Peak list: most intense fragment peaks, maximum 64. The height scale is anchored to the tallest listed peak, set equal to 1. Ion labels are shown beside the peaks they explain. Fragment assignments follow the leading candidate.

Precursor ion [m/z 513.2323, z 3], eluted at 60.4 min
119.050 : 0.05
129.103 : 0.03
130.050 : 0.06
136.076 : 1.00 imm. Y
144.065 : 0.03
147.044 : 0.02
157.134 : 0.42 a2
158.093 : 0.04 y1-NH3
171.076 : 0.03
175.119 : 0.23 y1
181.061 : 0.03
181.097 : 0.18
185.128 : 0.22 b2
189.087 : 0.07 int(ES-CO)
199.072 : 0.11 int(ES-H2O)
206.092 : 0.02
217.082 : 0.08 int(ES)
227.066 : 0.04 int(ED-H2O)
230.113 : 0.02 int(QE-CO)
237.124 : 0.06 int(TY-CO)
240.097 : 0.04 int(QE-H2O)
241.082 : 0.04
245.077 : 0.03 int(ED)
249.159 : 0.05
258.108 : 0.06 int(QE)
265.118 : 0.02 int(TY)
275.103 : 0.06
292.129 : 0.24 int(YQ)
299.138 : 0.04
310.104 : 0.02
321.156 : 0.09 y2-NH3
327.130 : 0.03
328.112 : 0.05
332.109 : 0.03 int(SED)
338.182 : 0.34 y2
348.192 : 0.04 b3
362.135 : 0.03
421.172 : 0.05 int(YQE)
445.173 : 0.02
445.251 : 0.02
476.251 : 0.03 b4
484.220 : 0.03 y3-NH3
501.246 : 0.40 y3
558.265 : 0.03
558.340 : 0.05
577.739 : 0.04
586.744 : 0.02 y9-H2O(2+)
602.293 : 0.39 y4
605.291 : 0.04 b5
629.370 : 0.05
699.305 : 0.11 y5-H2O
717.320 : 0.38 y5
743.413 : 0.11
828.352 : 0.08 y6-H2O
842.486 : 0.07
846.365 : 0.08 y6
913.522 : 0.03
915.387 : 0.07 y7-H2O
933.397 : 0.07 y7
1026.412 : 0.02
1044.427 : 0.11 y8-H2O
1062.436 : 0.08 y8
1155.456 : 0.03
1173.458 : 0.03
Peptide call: ALYQESEDTYYR - near certain
PTMs: none; Chemical formula: C68H96N16O25

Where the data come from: The sample: organism: bacterioplankton community (unclassified bacteria); material: seawater, 0.2-3 µm filter fraction (free-living bacteria); setting: coastal North Sea, 1 m depth, spring phytoplankton bloom; time: sampling day 7; time of day: 9 pm (late); fraction: gel slice 20. The protease here was trypsin. Peptides were fragmented with HCD and the spectra were recorded on Q Exactive.